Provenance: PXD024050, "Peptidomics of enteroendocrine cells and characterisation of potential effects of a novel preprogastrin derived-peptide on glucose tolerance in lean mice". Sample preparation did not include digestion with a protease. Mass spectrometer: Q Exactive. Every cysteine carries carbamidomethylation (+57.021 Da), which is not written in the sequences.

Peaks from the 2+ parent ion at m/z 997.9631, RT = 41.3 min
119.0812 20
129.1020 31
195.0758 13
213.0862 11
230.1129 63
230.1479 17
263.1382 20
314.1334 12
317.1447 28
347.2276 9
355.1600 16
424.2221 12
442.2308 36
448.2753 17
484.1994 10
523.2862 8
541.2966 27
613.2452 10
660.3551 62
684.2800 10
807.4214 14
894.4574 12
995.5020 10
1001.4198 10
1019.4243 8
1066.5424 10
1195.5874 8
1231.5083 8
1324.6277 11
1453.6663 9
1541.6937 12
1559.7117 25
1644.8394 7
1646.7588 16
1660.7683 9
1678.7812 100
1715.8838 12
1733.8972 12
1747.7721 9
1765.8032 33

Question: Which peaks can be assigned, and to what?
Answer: y3 347.2276, y4 448.2753, y6 660.3551, y7 807.4214, y8 894.4574, y9 995.5020, y10 1066.5424, y11 1195.5874, y12 1324.6277, y13 1453.6663, y16 1678.7812, y17 1765.8032, b2 230.1129, b3 317.1447, y16-H2O 1660.7683, b2-NH3 213.0862, internal TK 230.1479, internal PDT 314.1334, internal PGAE 355.1600, internal PDTK 442.2308, internal PGAEE 484.1994, internal PDTKV 541.2966, internal PGAEEE 613.2452

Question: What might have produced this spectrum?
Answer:
* TQSPGAEEEATSFPDTKVT [near certain, 99%]

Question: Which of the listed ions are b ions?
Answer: b2 and b3.

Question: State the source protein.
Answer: Synemin (Synm, Q70IV5), residues 653 to 671.

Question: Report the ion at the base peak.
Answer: Identity of m/z 1678.7812: y16 - the last 16 residues (PGAEEEATSFPDTKVT), charge 1+.

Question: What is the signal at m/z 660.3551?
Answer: The ion y6 gives the peak at m/z 660.3551; it corresponds to the last 6 residues (PDTKVT), charge 1+.